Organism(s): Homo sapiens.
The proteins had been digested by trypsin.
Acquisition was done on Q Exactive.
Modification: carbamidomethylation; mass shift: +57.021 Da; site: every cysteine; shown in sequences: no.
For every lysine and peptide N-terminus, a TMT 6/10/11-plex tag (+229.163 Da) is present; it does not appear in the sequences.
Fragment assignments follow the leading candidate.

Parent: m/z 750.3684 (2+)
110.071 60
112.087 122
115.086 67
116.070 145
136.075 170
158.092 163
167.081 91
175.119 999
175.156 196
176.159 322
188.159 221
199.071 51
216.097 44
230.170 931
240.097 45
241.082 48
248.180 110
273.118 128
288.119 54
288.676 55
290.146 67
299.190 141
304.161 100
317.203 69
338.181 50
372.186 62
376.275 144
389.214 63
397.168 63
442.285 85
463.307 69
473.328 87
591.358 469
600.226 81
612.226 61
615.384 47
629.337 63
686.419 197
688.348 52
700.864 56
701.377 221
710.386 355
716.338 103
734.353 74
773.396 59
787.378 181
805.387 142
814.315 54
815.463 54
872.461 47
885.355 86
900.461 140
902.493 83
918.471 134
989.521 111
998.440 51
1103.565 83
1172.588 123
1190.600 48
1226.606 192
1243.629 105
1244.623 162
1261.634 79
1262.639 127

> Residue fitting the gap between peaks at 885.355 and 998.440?
Peak-to-peak difference 113.085; matches leucine or isoleucine (L/I), residue mass 113.084.

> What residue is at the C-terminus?
R, arginine.

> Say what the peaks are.
175.119 -> y1 +R | 290.146 -> y2 +D | 389.214 -> y3 +V | 615.384 -> y5 +LL | 686.419 -> y6 +A | 815.463 -> y7 +E | 902.493 -> y8 +S | 989.521 -> y9 +S | 1103.565 -> y10 +N | 397.168 -> b1 +S(ph) | 814.315 -> b5 | 885.355 -> b6 +A | 998.440 -> b7 +L | 158.092 -> y1-17 | 273.118 -> y2-17 | 372.186 -> y3-17 | 299.190 -> y5-18^2 | 716.338 -> b5-98 | 787.378 -> b6-98 | 900.461 -> b7-98 | 701.377 -> precursor-98^2 | 288.119 -> int. SEA | 112.087 -> immonium R-17 | 230.170 -> intact tag

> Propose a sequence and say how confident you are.
S(ph)NSSEALLVDR (confidence 0.99)

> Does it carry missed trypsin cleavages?
No site was missed.